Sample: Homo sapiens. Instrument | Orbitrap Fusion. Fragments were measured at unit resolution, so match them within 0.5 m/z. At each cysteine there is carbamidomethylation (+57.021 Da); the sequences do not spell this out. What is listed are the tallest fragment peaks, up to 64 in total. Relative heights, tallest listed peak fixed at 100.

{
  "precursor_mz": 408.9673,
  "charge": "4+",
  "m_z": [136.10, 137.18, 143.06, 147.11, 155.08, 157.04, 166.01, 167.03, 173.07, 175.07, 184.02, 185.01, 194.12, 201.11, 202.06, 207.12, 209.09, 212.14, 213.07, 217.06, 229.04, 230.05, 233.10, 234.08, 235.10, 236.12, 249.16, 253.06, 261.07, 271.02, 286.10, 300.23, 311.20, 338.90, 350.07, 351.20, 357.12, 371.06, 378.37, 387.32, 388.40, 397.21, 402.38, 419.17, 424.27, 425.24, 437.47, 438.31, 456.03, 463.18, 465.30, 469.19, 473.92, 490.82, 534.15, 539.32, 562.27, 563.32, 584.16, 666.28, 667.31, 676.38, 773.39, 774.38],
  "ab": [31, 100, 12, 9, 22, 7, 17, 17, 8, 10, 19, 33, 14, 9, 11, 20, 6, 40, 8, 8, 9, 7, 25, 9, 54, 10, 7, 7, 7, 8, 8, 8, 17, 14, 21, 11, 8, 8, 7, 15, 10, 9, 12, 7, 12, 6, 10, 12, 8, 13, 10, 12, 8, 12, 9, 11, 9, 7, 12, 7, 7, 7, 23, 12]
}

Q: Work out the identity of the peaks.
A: 137.18 = y1-18; 212.14 = y2; 136.10 = imm(Y); 773.39 = y7; 155.08 = y1; 311.20 = y3; 387.32 = y7^2; 338.90 = y6^2; 194.12 = y2-18; 424.27 = y4; 774.38 = y7 isotope; 202.06 = a2; 539.32 = y5; 456.03 = y8^2; 378.37 = y7-18^2; 230.05 = b2; 676.38 = y6

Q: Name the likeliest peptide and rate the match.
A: NDPYK(+8.01)PHPHDLVGK(+8.01) - 0.99

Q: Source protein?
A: Proto-oncogene c-Rel (REL, Q04864), residues 69 to 82.

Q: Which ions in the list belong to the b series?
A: b2.

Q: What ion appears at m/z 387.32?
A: Peak m/z 387.32 -> y7^2: the last 7 residues (PHDLVGK), charge 2+.